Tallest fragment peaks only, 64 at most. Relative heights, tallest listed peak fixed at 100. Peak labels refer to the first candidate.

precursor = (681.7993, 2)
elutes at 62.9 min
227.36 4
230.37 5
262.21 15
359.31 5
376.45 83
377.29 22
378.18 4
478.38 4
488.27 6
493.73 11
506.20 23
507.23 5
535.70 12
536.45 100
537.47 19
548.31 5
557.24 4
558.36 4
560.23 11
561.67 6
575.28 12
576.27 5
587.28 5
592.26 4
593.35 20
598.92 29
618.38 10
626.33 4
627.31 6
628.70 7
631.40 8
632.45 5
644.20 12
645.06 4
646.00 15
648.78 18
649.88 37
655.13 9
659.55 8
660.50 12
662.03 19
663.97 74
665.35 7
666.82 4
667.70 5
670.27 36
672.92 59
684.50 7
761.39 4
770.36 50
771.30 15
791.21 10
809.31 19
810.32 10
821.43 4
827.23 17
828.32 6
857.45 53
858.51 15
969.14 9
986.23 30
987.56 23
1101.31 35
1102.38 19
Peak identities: y1 376.45 | y2 536.45 | y4 770.36 | y5 857.45 | y6 986.23 | y6^2+ 493.73 | y7 1101.31 | y8^2+ 631.40 | b2 262.21 | b4 506.20 | b5 593.35 | b7 827.23 | b8 987.56 | y3-H2O 665.35 | b4-H2O 488.27 | b5-H2O 575.28 | b7-H2O 809.31 | p-H2O^2+ 672.92 | b4 isotope 507.23 | y2 isotope 537.47 | b5-H2O isotope 576.27 | y4 isotope 771.30 | b7-H2O isotope 810.32 | b7 isotope 828.32 | y5 isotope 858.51 | y7 isotope 1102.38
Proposed peptide: TC[Carbamidomethyl]DESSFC[Carbamidomethyl]K[TMT6plex] (99%)
Error: +3.4 ppm; Intensity explained: 60%; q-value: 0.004; Protein's organism: Mus musculus; Precursor neutral mass: 1361.584 Da; Residues whose order the peaks leave open: S6-F7

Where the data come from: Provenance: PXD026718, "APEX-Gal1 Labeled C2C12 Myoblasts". Organism: Mus musculus. Lysate methanol-precipitated, dissolved in urea, reduced with TCEP, alkylated with iodoacetamide, biotinylated proteins enriched on streptavidin beads, trypsin digested, TMT labeled and pooled; EASY PepMap RSLC C18 nanoLC on Orbitrap Fusion Tribrid. Experimental condition: strain: C2C12; material: myoblast cells; treatment: APEX-galectin-1 proximity labeling; extract: streptavidin enrichment of biotinylated proteins. Proteins were proteolysed with trypsin. Mass spectrometer Orbitrap Fusion, fragmentation CID. The fragment scans are low resolution (about ±0.5 m/z).